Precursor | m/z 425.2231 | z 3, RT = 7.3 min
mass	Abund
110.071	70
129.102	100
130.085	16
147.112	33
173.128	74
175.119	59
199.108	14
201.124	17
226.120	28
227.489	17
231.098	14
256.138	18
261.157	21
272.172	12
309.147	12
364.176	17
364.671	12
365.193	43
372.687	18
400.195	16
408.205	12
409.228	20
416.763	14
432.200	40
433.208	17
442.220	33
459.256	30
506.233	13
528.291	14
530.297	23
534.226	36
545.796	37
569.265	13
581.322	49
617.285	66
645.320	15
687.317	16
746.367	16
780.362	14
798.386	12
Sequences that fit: {"KYVHTDAPTNK": "very strong, 99%"}
Monoisotopic mass: 1272.6463 Da | Precursor error: +1.0 ppm | Share of listed intensity explained: 44% | Bond coverage: 7 of 10 | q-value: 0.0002 | Measured neutral mass: 1272.647 Da | Residues the ladder does not order: K1-V3, P8-T9
Fragment annotation: y1-H2O = 129.10, imm(H) = 110.07, y8^2 = 442.22, y1 = 147.11, y4 = 459.26, y5 = 530.30, y2 = 261.16, b6^2 = 372.69, b4-NH3^2 = 256.14, b6-NH3^2 = 364.18, y8-H2O^2 = 433.21, y7 = 746.37, internal YVH = 400.20, y1-NH3 = 130.09, y6 = 645.32, b4 = 528.29, b7^2 = 408.21, b7-NH3 = 798.39

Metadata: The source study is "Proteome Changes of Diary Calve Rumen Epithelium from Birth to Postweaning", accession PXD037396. Sampled organism(s): Bos taurus. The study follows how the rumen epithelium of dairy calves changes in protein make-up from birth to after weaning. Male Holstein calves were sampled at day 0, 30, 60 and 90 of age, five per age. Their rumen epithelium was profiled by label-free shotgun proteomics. Sample conditions: strain: Holstein; material: rumen epithelium. Protease for the digest: trypsin. Acquisition details: instrument Q Exactive HF, fragmentation HCD.